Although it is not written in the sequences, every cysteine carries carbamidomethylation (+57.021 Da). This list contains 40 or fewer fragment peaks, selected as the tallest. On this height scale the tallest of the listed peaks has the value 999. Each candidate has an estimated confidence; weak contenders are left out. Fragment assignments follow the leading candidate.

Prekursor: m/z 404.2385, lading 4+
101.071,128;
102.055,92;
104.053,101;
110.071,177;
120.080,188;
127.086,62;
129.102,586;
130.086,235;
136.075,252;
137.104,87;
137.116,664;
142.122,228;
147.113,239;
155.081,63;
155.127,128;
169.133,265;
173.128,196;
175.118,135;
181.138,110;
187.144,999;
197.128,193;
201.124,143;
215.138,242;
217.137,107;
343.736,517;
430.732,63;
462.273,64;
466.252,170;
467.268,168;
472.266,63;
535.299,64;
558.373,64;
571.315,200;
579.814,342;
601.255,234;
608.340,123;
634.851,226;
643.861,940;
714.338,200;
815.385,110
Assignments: 102.055 immonium E, 129.102 y1-H2O, 130.086 y1-NH3, 147.113 y1, 187.144 a2, 197.128 b2-H2O, 201.124 y2-NH3, 215.138 b2, 343.736 y6 2+, 467.268 y12 3+, 558.373 y5, 608.340 y10 2+, 634.851 y11-H2O 2+, 643.861 y11 2+
Best match: LTIAEERDKRLAAK 0.90
PTMs: none; Mass error: -0.7 ppm; Share of listed intensity explained: 52%; Observed mass: 1612.925 Da; Residues whose order the peaks leave open: L1-T2, E5-D8, R10-A13

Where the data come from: Organism of origin: Homo sapiens. Experimental condition: material: cell lysate; method: SILAC, Q Exactive; silac pair: MCF-10A vs MCF-7. Cleaved with trypsin. The fragmentation method was HCD.